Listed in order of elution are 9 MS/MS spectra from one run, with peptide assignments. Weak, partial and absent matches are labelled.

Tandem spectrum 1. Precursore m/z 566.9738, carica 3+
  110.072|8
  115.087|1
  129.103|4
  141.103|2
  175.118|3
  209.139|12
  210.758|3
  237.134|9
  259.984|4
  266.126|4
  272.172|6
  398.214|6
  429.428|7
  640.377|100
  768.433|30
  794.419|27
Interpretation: HVVVSSGQHQPSAIPR
ID confidence: 0.90
Calculated monoisotopic mass: 1697.8962 Da; Precursor mass error: +2.0 ppm; Explained intensity: 88%; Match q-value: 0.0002; Measured neutral mass: 1697.900 Da
Annotation: y6 at 640.377, y7 at 768.433, b8 at 794.419, a2 at 209.139, b2 at 237.134, H immonium at 110.072, y2 at 272.172, internal-QH at 266.126, y1 at 175.118

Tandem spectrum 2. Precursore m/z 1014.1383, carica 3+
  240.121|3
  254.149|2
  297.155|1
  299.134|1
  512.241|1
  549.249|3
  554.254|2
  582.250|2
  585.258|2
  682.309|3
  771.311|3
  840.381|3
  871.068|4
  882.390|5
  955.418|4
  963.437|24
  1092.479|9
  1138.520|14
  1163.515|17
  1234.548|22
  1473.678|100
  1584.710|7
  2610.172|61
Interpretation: LSAASPAAGQEGAAEQQPAAAAEGGGKDSAEDK
ID confidence: 0.60
Could also be: something else, probability 0.40
Measured neutral mass: 3039.393 Da
Annotation: y16 at 1473.678, y10 at 963.437, y13 at 1234.548, y12 at 1163.515, y11 at 1092.479, y17-17 at 1584.710, y5 at 549.249, b3-18 at 254.149, internal-PAAGQE at 554.254, internal-QPA at 297.155

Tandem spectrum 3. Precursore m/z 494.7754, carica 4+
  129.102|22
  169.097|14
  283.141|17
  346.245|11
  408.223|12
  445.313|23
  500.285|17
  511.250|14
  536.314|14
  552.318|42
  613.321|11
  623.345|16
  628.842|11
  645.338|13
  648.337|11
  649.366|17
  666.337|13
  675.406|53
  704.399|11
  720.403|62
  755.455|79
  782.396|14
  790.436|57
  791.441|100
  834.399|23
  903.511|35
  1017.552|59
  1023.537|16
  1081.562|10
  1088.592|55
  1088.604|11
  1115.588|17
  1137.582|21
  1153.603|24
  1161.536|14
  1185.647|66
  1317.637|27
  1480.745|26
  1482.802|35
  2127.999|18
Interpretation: SPAKPAPAAPANLDTEVAKK
ID confidence: 0.99
Calculated monoisotopic mass: 1975.0738 Da; Precursor mass error: -0.7 ppm; Explained intensity: 60%; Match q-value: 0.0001; Measured neutral mass: 1975.072 Da
Annotation: b9 at 791.441, y11 at 1185.647, b8 at 720.403, y9 at 1017.552, y7 at 790.436, y10 at 1088.592, y6 at 675.406, b6 at 552.318, y8 at 903.511, y4 at 445.313, y1-18 at 129.102, b7 at 649.366, internal-PAN at 283.141, internal-PA at 169.097, internal-PANLD at 511.250, internal-PAPAA at 408.223, y3 at 346.245, y12^2 at 628.842

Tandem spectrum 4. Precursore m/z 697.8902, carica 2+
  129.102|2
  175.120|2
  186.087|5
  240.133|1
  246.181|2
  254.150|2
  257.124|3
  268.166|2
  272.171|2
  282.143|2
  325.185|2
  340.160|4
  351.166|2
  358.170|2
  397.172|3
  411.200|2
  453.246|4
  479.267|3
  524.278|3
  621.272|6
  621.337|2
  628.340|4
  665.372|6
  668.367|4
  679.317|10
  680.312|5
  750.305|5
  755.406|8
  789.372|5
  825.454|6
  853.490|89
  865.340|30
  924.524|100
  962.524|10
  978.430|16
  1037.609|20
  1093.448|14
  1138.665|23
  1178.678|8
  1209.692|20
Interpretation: GQATIAPSRQPVAV
ID confidence: 0.90
Calculated monoisotopic mass: 1393.7678 Da; Precursor mass error: -1.4 ppm; Explained intensity: 65%; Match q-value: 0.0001; Measured neutral mass: 1393.766 Da
Annotation: y9 at 924.524, y8 at 853.490, y11 at 1138.665, y12 at 1209.692, y10 at 1037.609, internal-PSRQPV at 665.372, b2 at 186.087, b4-18 at 340.160, b5-18 at 453.246, b6-18 at 524.278, b3 at 257.124, internal-QPV at 325.185, internal-PVA at 268.166, b7-18 at 621.337, b4 at 358.170

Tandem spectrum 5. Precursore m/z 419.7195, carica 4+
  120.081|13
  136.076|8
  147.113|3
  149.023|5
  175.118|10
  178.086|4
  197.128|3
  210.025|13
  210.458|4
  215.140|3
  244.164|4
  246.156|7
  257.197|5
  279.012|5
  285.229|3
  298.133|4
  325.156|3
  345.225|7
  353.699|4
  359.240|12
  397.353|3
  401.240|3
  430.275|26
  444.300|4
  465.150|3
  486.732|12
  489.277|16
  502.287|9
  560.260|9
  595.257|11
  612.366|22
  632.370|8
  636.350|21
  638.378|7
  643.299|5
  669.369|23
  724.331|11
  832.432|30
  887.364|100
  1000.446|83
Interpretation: YEHERGDLFVALAR
ID confidence: 0.90
Calculated monoisotopic mass: 1674.8478 Da; Precursor mass error: +0.6 ppm; Explained intensity: 49%; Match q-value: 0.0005; Measured neutral mass: 1674.849 Da
Annotation: b7 at 887.364, b8 at 1000.446, y4 at 430.275, F immonium at 120.081, y3 at 359.240, y1 at 175.118, Y immonium at 136.076, y2 at 246.156

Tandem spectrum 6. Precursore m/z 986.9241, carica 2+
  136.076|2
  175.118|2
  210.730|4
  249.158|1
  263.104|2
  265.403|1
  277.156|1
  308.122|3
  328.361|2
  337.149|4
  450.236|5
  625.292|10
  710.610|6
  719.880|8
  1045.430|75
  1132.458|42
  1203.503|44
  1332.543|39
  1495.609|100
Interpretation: GSGYLYEASPYC[+57.0215]SYAER
ID confidence: 0.90
Calculated monoisotopic mass: 1971.8309 Da; Precursor mass error: +1.4 ppm; Explained intensity: 90%; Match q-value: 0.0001; Measured neutral mass: 1971.834 Da
Annotation: y12 at 1495.609, y8 at 1045.430, y10 at 1203.503, y9 at 1132.458, y11 at 1332.543, y5 at 625.292, internal-SGY at 308.122, Y immonium at 136.076, y1 at 175.118

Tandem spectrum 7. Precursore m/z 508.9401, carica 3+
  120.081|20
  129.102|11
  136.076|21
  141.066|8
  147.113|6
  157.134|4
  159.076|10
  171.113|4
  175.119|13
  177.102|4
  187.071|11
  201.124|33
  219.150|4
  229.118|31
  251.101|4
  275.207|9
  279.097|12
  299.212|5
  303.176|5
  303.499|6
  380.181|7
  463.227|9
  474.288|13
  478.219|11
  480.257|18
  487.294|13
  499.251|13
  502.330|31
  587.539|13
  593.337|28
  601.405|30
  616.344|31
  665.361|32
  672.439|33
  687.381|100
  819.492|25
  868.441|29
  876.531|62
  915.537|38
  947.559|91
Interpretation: GEYDLAGFAVGAVKK
ID confidence: 0.99
Calculated monoisotopic mass: 1523.7984 Da; Precursor mass error: +0.1 ppm; Explained intensity: 41%; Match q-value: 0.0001; Measured neutral mass: 1523.798 Da
Annotation: y10 at 947.559, y9 at 876.531, y7 at 672.439, y5 at 502.330, y6 at 601.405, Y immonium at 136.076, F immonium at 120.081, y10^2 at 474.288, y1-18 at 129.102, b2 at 187.071, a2 at 159.076, y2 at 275.207, y1 at 147.113

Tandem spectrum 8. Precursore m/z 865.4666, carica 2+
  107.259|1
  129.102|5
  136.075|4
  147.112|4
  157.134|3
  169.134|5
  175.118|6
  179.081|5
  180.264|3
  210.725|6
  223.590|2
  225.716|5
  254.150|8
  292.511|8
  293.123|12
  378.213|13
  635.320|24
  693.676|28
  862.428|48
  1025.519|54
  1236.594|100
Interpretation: ALIPVGPGYQVPFSER
ID confidence: 0.90
Calculated monoisotopic mass: 1728.9199 Da; Precursor mass error: -0.7 ppm; Explained intensity: 71%; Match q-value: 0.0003; Measured neutral mass: 1728.919 Da
Annotation: y11 at 1236.594, y8 at 1025.519, y7 at 862.428, y5 at 635.320, internal-PVG at 254.150, y1 at 175.118, Y immonium at 136.075, a2 at 157.134

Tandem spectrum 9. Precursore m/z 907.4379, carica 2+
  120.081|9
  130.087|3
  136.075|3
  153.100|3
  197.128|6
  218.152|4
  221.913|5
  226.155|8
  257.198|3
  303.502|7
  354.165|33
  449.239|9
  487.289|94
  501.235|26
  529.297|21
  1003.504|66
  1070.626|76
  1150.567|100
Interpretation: [-17.0265]-QIEFYFSDSNLPKDK
ID confidence: 0.90
Calculated monoisotopic mass: 1812.8570 Da; Precursor mass error: +2.3 ppm; Explained intensity: 73%; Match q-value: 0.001; Measured neutral mass: 1812.861 Da
Annotation: y10 at 1150.567, y4 at 487.289, y9 at 1003.504, b3 at 354.165, b4 at 501.235, F immonium at 120.081, internal-PK at 226.155, a2 at 197.128, Y immonium at 136.075, y1-17 at 130.087

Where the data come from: The sample originates from Chlamydomonas reinhardtii. Protease: trypsin. The peptides were measured on Q Exactive HF.